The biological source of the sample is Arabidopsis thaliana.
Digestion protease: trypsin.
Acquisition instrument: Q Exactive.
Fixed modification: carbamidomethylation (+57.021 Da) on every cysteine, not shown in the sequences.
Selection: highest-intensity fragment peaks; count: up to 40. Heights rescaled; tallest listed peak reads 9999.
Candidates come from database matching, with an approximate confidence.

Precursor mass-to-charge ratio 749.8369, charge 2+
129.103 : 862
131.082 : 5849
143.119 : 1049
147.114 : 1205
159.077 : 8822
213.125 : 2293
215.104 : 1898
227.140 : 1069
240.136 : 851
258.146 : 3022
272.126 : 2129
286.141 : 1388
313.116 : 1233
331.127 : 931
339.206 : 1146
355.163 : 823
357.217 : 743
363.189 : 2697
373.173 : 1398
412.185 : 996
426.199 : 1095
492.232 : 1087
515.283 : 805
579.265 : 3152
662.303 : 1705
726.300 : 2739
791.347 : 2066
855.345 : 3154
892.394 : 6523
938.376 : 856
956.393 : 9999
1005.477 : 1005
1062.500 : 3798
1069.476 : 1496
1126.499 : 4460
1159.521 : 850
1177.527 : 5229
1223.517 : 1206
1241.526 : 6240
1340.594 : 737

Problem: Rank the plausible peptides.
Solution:
* SAVDGLTEM[Oxidation]SESEK, 99%

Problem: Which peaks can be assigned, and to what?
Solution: 147.114 (y1), 363.189 (y3), 492.232 (y4), 579.265 (y5), 726.300 (y6), 855.345 (y7), 956.393 (y8), 1069.476 (y9), 1126.499 (y10), 1241.526 (y11), 1340.594 (y12), 159.077 (b2), 258.146 (b3), 373.173 (b4), 1223.517 (b12), 129.103 (y1-H2O), 662.303 (y6-CH4SO), 791.347 (y7-CH4SO), 892.394 (y8-CH4SO), 938.376 (y8-H2O), 1005.477 (y9-CH4SO), 1062.500 (y10-CH4SO), 1177.527 (y11-CH4SO), 240.136 (b3-H2O), 355.163 (b4-H2O), 412.185 (b5-H2O), 1159.521 (b12-CH4SO), 131.082 (a2), 215.104 (int. VD), 272.126 (int. VDG), 286.141 (int. AVD)

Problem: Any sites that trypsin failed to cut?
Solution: No missed sites.

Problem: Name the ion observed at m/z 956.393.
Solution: m/z 956.393, ion y8, the last 8 residues (TEMSESEK), charge 1+.

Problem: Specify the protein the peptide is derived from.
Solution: UTP--glucose-1-phosphate uridylyltransferase 2 (UGP2, Q9M9P3), residues 13 to 26; the same sequence is also encoded elsewhere (other genes: 3).